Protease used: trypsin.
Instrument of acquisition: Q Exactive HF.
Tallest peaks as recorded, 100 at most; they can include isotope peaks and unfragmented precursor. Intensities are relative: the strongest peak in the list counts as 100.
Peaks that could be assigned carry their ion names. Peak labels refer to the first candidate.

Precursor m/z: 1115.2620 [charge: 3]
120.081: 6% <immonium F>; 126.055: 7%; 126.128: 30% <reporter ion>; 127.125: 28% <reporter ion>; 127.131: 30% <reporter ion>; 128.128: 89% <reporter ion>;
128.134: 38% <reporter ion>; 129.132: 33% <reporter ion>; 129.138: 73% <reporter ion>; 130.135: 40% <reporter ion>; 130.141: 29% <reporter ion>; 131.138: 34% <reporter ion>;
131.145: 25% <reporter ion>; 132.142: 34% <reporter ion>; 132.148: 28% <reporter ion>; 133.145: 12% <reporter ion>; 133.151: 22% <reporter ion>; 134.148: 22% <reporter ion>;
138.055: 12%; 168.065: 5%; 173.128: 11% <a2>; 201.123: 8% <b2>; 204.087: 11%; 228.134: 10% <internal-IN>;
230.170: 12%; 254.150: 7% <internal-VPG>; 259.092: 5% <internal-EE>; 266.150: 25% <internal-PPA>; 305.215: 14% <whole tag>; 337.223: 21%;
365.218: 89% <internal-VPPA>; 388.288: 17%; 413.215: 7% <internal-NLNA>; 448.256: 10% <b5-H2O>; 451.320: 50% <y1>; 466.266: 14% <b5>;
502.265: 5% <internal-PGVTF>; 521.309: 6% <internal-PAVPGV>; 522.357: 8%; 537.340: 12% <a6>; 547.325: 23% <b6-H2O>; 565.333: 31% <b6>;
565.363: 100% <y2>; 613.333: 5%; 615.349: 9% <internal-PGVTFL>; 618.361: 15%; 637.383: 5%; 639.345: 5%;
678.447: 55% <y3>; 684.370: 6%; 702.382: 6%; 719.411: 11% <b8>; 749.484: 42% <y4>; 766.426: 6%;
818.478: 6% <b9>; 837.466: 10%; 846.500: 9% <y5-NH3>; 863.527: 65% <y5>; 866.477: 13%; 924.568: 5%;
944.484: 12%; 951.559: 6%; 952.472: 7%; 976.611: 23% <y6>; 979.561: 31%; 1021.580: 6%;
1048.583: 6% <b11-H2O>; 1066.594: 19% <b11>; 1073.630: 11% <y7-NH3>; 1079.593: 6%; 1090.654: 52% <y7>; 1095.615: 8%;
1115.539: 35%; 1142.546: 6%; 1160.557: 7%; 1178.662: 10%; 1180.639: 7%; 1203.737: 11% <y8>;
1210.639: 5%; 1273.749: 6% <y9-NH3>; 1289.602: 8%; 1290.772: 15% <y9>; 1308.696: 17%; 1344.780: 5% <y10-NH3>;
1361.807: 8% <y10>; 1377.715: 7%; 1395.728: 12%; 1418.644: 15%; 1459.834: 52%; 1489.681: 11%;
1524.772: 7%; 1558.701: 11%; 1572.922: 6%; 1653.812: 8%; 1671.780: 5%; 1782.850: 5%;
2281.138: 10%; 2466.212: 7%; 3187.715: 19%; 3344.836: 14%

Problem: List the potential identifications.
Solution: TVPPAVPGVTFLSGGQSEEEASINLNAINK[+304.2071], high